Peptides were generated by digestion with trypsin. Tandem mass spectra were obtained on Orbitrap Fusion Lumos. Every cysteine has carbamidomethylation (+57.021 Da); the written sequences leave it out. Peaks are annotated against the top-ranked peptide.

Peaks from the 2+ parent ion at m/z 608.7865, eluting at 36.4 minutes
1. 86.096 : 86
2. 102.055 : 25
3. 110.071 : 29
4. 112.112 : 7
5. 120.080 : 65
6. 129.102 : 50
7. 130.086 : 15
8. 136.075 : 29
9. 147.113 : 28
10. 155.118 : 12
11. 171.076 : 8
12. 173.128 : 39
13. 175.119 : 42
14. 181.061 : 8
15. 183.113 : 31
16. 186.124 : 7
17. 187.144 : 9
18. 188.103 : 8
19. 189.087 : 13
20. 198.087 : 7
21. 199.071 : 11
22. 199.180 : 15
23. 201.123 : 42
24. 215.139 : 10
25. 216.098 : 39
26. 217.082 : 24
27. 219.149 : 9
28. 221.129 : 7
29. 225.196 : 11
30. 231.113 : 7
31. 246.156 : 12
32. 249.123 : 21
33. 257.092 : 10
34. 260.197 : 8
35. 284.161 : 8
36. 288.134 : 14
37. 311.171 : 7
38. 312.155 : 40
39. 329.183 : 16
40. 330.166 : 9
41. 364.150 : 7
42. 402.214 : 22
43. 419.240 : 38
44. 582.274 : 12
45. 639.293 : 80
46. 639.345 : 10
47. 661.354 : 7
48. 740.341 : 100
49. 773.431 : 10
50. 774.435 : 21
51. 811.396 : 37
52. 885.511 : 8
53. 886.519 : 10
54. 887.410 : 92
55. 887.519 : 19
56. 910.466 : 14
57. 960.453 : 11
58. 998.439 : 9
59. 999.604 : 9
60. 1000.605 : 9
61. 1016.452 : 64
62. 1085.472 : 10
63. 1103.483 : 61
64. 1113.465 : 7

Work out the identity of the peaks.
86.096 -> imm L/I; 102.055 -> imm E; 120.080 -> imm F; 173.128 -> a2; 175.119 -> y1; 183.113 -> b2-H2O; 189.087 -> int(SE-CO); 199.071 -> int(SE-H2O); 201.123 -> b2; 217.082 -> int(SE); 221.129 -> int(FT-CO); 231.113 -> int(FT-H2O); 249.123 -> int(FT); 312.155 -> b3-H2O; 330.166 -> b3; 364.150 -> int(SEF); 402.214 -> y3-NH3; 419.240 -> y3; 582.274 -> y4; 639.293 -> y5; 740.341 -> y6; 887.410 -> y7; 998.439 -> y8-H2O; 1016.452 -> y8; 1085.472 -> y9-H2O; 1103.483 -> y9

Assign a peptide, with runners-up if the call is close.
LSEFTGM(diox)PFR
Probability correct: 90%

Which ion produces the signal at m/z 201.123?
That's b2 at m/z 201.123, in other words the first 2 residues (LS), charge 1+.